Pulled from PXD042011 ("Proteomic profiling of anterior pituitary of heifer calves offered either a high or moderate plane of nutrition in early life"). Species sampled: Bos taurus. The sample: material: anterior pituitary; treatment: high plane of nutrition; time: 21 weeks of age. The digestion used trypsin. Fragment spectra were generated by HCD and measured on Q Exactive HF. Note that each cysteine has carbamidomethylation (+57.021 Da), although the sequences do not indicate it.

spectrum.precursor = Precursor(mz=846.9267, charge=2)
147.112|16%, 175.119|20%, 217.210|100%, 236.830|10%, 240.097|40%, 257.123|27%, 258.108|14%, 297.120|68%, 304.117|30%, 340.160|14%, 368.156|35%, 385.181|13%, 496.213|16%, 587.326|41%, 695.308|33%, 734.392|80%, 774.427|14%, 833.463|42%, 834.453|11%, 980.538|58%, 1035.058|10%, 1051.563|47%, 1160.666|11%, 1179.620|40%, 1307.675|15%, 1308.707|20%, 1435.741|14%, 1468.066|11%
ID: EQGAQQAFVFGQNLR
Confidence: firm
Alternative assignments: none in contention
PTMs: none
Calculated mass: 1691.8380 Da
Bonds covered: 9 of 14
Protein: Ran-binding protein 3 (RANBP3, A0A3Q1LX08)
Position in protein: 234-248
Protein's organism: Bos taurus
Observed mass: 1691.839 Da
Stretches of unproven order: E1-Q2, G3-A4, G11-L14
Labelled peaks:
175.12	y1
240.10	b2-H2O
257.12	internal QQ
258.11	b2
297.12	b3-H2O
368.16	b4-H2O
385.18	internal QGAQ
496.21	b5-H2O
587.33	y5
695.31	b7-H2O
734.39	y6
833.46	y7
980.54	y8
1051.56	y9
1179.62	y10
1307.68	y11
1435.74	y13